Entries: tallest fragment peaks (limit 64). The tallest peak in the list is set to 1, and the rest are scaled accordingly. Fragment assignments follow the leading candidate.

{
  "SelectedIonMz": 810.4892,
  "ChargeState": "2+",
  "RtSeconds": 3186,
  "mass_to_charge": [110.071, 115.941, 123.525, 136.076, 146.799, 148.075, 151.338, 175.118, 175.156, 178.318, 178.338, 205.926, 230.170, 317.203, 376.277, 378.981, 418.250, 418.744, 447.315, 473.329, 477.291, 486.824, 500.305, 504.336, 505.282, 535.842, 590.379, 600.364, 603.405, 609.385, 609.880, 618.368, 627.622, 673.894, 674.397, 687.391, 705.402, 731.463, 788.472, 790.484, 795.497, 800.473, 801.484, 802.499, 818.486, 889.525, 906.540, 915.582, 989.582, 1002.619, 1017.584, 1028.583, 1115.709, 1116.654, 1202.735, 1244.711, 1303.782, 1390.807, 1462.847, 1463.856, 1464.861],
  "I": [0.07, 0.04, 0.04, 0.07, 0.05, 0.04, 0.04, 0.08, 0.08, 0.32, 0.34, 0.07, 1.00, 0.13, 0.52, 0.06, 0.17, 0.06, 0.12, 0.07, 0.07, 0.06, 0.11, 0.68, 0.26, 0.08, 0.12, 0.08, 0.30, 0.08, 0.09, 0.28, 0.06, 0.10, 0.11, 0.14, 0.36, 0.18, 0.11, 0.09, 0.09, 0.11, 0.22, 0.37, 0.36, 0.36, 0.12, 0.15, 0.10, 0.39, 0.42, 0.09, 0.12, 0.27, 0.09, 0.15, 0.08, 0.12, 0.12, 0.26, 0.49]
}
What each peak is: 376.277 is y1, 447.315 is y2, 504.336 is y3, 603.405 is y4, 731.463 is y5, 802.499 is y6, 915.582 is y7, 1002.619 is y8, 1115.709 is y9, 1202.735 is y10, 1303.782 is y11, 317.203 is b1, 418.250 is b2, 505.282 is b3, 618.368 is b4, 705.402 is b5, 818.486 is b6, 889.525 is b7, 1017.584 is b8, 1116.654 is b9, 1244.711 is b11, 687.391 is b5-H2O, 800.473 is b6-H2O, 477.291 is a3, 989.582 is a8, 801.484 is prec-H2O++, 230.170 is cleaved tag
Likeliest peptide: [+229.1629]-STSLSLAQVGAK[+229.1629], 0.99
Modified residues: a TMT 6/10/11-plex tag on the N-terminus and a TMT 6/10/11-plex tag on K12; Mass error: -1.3 ppm; Protein: Serpin B5 (SERPINB5, P36952); Position in protein: 36-47; Protein's organism: Homo sapiens; Observed mass: 1618.964 Da; Order not fixed by the main ion series: none

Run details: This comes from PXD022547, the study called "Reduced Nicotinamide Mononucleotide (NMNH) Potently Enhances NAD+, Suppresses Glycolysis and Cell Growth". The sample analysed here came from Homo sapiens. Experimental condition: material: cultured cells. The digestion used trypsin. Tandem mass spectra were obtained on Orbitrap Fusion Lumos by means of HCD fragmentation.